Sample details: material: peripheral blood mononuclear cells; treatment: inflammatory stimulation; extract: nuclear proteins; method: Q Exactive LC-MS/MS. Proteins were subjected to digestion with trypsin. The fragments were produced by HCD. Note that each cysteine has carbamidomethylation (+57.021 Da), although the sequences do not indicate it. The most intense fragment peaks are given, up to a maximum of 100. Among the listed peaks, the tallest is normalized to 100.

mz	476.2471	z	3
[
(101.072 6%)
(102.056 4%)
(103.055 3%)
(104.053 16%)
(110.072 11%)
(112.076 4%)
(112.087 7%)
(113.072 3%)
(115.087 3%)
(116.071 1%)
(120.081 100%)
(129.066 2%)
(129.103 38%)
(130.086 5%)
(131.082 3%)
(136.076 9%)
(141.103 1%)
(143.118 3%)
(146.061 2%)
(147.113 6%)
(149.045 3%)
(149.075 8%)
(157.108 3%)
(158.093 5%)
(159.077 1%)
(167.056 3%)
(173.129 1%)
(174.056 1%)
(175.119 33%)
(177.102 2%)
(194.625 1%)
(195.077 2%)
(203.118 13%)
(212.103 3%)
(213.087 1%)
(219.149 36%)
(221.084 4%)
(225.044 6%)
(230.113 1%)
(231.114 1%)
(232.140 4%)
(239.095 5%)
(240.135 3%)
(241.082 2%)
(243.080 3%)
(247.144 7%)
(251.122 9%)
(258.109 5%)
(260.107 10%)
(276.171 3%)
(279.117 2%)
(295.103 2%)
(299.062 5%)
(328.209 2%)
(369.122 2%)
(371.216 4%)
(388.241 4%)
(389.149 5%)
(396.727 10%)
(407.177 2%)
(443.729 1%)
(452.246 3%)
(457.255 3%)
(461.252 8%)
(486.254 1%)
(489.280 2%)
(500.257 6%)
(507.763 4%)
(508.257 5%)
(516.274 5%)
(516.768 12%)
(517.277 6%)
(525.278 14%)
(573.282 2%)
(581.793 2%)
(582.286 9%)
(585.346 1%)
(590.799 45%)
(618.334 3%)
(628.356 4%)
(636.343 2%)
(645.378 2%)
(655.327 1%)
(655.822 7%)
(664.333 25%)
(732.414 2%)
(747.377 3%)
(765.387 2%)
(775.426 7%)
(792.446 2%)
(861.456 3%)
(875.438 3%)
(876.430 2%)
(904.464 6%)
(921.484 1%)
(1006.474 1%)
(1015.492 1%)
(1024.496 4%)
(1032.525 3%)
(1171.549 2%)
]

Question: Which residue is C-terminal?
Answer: Arginine, symbol R.

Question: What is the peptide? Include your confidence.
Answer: VFMQEFKEGRR
Assignment confidence: very strong, 99%

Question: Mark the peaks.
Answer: 120.08 immonium F, 590.80 y9²⁺, 219.15 a2, 175.12 y1, 664.33 y10²⁺, 104.05 immonium M, 525.28 y8²⁺, 516.77 y8-NH3²⁺, 396.73 y6²⁺, 260.11 int(MQ), 582.29 y9-NH3²⁺, 251.12 int(FM-CO), 461.25 y7²⁺, 775.43 y6-NH3, 247.14 b2, 655.82 y10-NH3²⁺, 112.09 immonium R-NH3, 101.07 immonium Q, 904.46 y7-NH3, 500.26 y4-NH3, 389.15 int(MQE), 258.11 int(QE), 158.09 y1-NH3, 516.27 y8-H2O²⁺, 371.22 y3-NH3, 628.36 y5-NH3, 102.06 immonium E, 388.24 y3, 452.25 y7-H2O²⁺, 1032.53 y8-NH3, 276.17 int(FK), 157.11 y1-H2O, 581.79 y9-H2O²⁺, 792.45 y6, 407.18 int(FMQ), 279.12 int(FM), 645.38 y5, 655.33 y10-H2O²⁺, 194.63 y3²⁺, 230.11 int(QE-CO), 921.48 y7